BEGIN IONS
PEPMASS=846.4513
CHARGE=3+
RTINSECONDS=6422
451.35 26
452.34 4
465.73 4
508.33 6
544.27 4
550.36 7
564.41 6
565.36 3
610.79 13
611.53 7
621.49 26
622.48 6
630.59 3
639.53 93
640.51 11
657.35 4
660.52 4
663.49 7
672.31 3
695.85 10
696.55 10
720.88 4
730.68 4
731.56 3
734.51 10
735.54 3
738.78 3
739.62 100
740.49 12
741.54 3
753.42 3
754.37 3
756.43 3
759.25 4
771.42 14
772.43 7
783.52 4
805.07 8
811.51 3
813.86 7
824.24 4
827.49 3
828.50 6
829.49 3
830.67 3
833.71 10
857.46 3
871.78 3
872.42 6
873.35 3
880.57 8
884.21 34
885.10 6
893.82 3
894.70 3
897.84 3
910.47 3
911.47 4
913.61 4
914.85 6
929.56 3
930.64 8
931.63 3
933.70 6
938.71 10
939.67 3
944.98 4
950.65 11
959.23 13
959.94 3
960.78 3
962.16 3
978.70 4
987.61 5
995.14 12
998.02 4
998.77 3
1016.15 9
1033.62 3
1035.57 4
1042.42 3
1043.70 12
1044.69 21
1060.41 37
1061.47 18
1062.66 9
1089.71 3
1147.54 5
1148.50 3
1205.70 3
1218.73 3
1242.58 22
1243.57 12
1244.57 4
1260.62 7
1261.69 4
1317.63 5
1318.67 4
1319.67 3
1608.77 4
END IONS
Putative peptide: NWIEEVTGMSIGPNFQLGLK(tmtpro)
Reliability: 99%
Modified residues: a TMTpro tag on K20 | Monoisotopic mass: 2536.3320 Da | Explained intensity: 61% | Bonds covered: 12 of 19 | Protein match: Calponin-3 (CNN3, Q15417) | Residues whose order the peaks leave open: N1-E5, P13-Q16
Peak labels: 451.35 -> y1; 452.34 -> y1 iso1; 564.41 -> y2; 610.79 -> y8++; 621.49 -> y3; 622.48 -> y3 iso1; 639.53 -> y9++; 672.31 -> b5; 695.85 -> y10++; 734.51 -> y4; 735.54 -> y4 iso1; 739.62 -> y11++; 753.42 -> b6-H2O; 771.42 -> b6; 772.43 -> b6 iso1; 805.07 -> y12++; 833.71 -> y13++; 872.42 -> b7; 873.35 -> b7 iso1; 884.21 -> y14++; 911.47 -> b8-H2O; 929.56 -> b8; 933.70 -> y15++; 959.23 -> b17++; 1060.41 -> b9; 1061.47 -> b9 iso1; 1147.54 -> b10; 1148.50 -> b10 iso1; 1242.58 -> b11-H2O; 1243.57 -> b11-H2O iso1; 1260.62 -> b11; 1261.69 -> b11 iso1; 1317.63 -> b12; 1318.67 -> b12 iso1

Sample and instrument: Sample source (organism): Homo sapiens. Conditions of this sample: material: retina (macular punch inferior to fovea); mixed in multiplex: post-mortem interval 12 h and 18 h, 7 donors; fraction: high pH fraction 32% acetonitrile. The peptides come from proteins digested with trypsin. Acquired on Orbitrap Eclipse with CID. Low-resolution MS/MS; allow 0.5 m/z on fragment masses.